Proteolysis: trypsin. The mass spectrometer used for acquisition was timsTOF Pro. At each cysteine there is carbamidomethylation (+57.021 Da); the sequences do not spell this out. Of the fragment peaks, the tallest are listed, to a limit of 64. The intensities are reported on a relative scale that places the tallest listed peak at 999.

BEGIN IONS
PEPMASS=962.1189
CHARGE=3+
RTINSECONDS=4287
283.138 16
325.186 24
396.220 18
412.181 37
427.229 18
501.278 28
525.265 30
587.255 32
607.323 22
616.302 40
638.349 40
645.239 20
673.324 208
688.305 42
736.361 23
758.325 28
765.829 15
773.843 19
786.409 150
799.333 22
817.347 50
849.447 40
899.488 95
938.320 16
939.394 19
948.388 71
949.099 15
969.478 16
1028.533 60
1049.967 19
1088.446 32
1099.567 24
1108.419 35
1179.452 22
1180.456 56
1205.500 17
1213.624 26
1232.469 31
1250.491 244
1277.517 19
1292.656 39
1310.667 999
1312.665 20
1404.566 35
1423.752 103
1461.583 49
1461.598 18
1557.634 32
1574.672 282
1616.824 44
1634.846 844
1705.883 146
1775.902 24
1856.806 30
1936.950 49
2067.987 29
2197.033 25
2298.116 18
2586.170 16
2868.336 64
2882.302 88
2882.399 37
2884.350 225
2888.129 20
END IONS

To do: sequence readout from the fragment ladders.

Precursor m/z 962.1189, charge 3+, neutral mass 2883.335 Da.

y ladder (C-terminus first), start = water + proton (19.018):
y ion 501.278: +482.260 = a gap (residues unknown)
y ion 616.302: +115.024 = D
y ion 673.324: +57.022 = G
y ion 786.409: +113.085 = L/I
y ion 899.488: +113.079 = L/I
y ion 1028.533: +129.045 = E
y ion 1099.567: +71.034 = A
y ion 1213.624: +114.057 = N
y ion 1310.667: +97.043 = P
y ion 1423.752: +113.085 = L/I
y ion 1634.846: +211.094 = a gap consistent with N + P
y ion 1705.883: +71.037 = A
y ion 1936.950: +231.067 = a gap consistent with A + C(+57.02)
y ion 2067.987: +131.037 = M
y ion 2197.033: +129.046 = E
y ion 2586.170: +389.137 = a gap (residues unknown)
How far from the last y ion to MH+? 298.17 = a gap (residues unknown)

b series read N-terminus first; origin at a proton (1.007):
b ion 427.229: +426.222 = a gap (residues unknown)
b ion 587.255: +160.026 = C(+57.02)
b ion 688.305: +101.050 = T
b ion 817.347: +129.042 = E
b ion 948.388: +131.041 = M
b ion 1108.419: +160.031 = C(+57.02)
b ion 1179.452: +71.033 = A
b ion 1250.491: +71.039 = A
b ion 1461.598: +211.107 = a gap consistent with N + P
b ion 1574.672: +113.074 = L/I
b ion 1856.806: +282.134 = a gap (residues unknown)

Joining the ladders at b 427.229 and y 2586.170: 128.05 = Q

So far the sequence reads [298.17]QCTEMCAA[211.107]LPNAELLGD[482.260], with masses in place of the unread parts. L stands for leucine or isoleucine, which have the same mass.

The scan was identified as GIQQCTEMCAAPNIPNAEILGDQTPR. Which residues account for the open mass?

GIQ weighs 298.164, for the gap of 298.17.
PN weighs 211.096, for the gap of 211.107.
QTPR weighs 482.260, for the gap of 482.260.
Total: 2883.331 Da calculated, 2883.335 Da from the precursor.

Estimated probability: 99%
Fragment assignments: internal APN 283.138, internal PNI 325.186, internal APNI 396.220, internal PNAE 412.181, b4 427.229, y4 501.278, internal PNAEI 525.265, b5 587.255, internal PNIPNA 607.323, y5 616.302, internal PNAEIL 638.349, y6 673.324, b6 688.305, y7 786.409, b7-H2O 799.333, b7 817.347, y8 899.488, b8 948.388, y9 1028.533, y10 1099.567, b9 1108.419, b10 1179.452, y11 1213.624, b11 1250.491, y12-H2O 1292.656, y12 1310.667, y13 1423.752, b13 1461.598, b14-NH3 1557.634, b14 1574.672, y15-H2O 1616.824, y15 1634.846, y16 1705.883, b17 1856.806, y18 1936.950, y19 2067.987, y20 2197.033, y23 2586.170